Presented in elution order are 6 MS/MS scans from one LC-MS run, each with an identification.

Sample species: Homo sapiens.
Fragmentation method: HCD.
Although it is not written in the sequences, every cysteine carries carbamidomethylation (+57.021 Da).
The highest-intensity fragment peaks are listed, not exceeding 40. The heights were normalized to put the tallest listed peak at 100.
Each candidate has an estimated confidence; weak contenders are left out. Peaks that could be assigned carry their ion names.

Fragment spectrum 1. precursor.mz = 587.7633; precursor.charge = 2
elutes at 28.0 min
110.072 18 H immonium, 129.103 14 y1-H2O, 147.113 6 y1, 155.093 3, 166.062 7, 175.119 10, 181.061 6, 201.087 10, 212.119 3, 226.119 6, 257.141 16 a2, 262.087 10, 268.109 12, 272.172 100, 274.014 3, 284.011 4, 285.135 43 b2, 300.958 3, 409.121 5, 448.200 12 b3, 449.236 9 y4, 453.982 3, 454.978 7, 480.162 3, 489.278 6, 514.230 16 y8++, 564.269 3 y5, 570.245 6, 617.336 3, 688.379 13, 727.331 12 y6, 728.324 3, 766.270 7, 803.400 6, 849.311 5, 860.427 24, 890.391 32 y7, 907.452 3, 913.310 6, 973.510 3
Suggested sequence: FHYYDTSNK
ID confidence: 99%

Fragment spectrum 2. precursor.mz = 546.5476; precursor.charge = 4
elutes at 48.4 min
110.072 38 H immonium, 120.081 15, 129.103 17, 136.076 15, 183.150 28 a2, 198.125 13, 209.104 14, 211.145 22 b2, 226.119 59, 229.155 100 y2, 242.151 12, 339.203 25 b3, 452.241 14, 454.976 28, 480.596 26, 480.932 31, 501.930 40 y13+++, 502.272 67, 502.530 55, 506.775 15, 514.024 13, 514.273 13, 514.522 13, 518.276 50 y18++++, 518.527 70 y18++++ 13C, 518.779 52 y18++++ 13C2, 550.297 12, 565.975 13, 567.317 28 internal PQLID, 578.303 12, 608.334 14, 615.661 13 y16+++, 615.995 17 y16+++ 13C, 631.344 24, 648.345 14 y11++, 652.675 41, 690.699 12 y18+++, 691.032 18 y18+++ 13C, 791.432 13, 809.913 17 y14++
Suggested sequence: LPQLIDAHQLQAHVDKM[Oxidation]PL
ID confidence: 90%

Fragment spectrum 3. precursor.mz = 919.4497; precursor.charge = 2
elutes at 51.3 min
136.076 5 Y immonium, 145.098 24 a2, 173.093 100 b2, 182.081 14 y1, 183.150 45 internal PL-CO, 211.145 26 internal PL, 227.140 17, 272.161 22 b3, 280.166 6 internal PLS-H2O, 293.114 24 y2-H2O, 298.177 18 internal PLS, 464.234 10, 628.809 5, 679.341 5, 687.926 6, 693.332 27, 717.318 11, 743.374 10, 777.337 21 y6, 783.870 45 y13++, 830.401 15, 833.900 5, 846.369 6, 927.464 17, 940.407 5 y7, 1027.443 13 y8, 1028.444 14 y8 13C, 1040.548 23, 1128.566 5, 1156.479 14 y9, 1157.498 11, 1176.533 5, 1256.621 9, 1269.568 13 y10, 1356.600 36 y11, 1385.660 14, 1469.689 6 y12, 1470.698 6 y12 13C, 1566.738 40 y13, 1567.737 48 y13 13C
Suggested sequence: TAVPLSLESYHISEEY
ID confidence: 99%

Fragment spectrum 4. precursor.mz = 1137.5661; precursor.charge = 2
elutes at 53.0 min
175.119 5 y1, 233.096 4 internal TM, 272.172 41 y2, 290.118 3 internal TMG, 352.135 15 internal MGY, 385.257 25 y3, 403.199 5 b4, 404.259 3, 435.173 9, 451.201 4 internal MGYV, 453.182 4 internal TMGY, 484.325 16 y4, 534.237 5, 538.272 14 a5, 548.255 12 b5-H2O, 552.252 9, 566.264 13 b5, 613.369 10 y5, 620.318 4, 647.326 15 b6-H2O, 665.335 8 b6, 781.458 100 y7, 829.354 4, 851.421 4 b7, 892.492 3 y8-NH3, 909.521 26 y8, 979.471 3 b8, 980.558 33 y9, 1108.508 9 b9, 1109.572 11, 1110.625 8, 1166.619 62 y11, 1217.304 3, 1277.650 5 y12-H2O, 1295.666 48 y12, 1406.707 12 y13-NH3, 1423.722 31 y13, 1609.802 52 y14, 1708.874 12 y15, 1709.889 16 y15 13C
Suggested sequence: LTMGYVWQEGEAQPAEVLPR
ID confidence: 99%

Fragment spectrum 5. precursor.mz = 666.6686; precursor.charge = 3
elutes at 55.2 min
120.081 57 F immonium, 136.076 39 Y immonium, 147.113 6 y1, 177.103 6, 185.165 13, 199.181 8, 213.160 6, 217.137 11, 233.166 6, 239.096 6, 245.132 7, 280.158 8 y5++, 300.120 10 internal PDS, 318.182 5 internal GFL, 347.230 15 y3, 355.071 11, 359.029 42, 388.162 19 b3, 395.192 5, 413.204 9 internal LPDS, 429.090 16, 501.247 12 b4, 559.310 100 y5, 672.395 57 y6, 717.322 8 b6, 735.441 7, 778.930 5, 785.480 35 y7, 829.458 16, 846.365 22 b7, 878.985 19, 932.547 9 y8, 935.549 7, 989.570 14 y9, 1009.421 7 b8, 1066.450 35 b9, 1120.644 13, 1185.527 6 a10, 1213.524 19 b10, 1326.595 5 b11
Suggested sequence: SYHISEEYGFLLPDSLK
ID confidence: 99%

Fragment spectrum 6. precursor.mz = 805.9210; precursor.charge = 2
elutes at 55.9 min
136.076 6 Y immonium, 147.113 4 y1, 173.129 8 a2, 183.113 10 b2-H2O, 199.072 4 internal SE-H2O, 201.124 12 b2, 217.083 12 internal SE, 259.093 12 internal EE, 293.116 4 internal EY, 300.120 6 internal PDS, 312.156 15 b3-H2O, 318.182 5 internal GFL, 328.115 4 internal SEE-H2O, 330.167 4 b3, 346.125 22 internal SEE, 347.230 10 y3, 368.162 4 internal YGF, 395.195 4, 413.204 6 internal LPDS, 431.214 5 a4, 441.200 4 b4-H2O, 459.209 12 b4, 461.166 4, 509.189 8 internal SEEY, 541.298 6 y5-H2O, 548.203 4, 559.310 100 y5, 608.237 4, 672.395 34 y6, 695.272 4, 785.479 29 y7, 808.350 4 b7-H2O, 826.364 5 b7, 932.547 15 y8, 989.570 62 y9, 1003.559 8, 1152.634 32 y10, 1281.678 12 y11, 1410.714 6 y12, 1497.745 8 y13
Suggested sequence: ISEEYGFLLPDSLK
ID confidence: 99%